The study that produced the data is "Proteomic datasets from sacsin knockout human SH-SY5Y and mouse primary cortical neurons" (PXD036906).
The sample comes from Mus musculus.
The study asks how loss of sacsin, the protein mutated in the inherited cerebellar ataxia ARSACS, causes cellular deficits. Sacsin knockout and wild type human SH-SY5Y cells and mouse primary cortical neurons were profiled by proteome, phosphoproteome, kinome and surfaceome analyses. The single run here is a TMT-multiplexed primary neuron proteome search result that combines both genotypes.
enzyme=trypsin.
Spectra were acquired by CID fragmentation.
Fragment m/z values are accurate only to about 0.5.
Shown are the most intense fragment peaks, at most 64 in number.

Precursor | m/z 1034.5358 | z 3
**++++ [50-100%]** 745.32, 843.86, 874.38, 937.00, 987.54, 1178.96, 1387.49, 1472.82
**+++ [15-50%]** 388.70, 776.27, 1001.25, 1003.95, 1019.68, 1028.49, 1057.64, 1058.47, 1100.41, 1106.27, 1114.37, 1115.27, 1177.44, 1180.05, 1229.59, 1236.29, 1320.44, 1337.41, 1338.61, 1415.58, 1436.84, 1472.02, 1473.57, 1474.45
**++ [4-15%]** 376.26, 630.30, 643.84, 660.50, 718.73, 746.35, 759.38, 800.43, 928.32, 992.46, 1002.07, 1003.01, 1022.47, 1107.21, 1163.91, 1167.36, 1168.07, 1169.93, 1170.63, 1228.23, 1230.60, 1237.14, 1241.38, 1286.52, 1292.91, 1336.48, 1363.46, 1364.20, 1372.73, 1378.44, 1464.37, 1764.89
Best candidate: [TMT6plex]-VTSLDELLEGESYVC[Carbamidomethyl]ASNEPFRK[TMT6plex]
Probability correct: 0.99
Modifications: a TMT 6/10/11-plex tag on the N-terminus, carbamidomethylation on C15 and a TMT 6/10/11-plex tag on K23; Elemental formula: C130[13C]8H219N31[15N]2O45S; Precursor mass error: +2.0 ppm; Intensity explained: 69%; Bonds covered: 18 of 22; Source protein: Serine/threonine-protein kinase DCLK2 (Dclk2, Q6PGN3); Order not shown by the fragments: A16-S17, N18-E19, P20-R22
Matched peaks: y1 at 376.26, y4(2+) at 388.70, b4 at 630.30, b10(2+) at 643.84, y10(2+) at 718.73, b5 at 745.32, b5 M+1 at 746.35, y4-NH3 at 759.38, y4 at 776.27, y11(2+) at 800.43, y12(2+) at 843.86, b6 at 874.38, y14(2+) at 937.00, b7 at 987.54, y15-H2O(2+) at 992.46, y15(2+) at 1001.25, y6 at 1019.68, precursor-H2O(3+) at 1028.49, y16(2+) at 1058.47, b8 at 1100.41, y17(2+) at 1114.37, b19(2+) at 1163.91, y8 at 1177.44, y18(2+) at 1178.96, b9 at 1229.59, b9 M+1 at 1230.60, b10 at 1286.52, y20(2+) at 1292.91, y21(2+) at 1336.48, y9 at 1337.41, y9 M+1 at 1338.61, b22(2+) at 1363.46, y22(2+) at 1387.49, b11 at 1415.58, y10 at 1436.84, b14 at 1764.89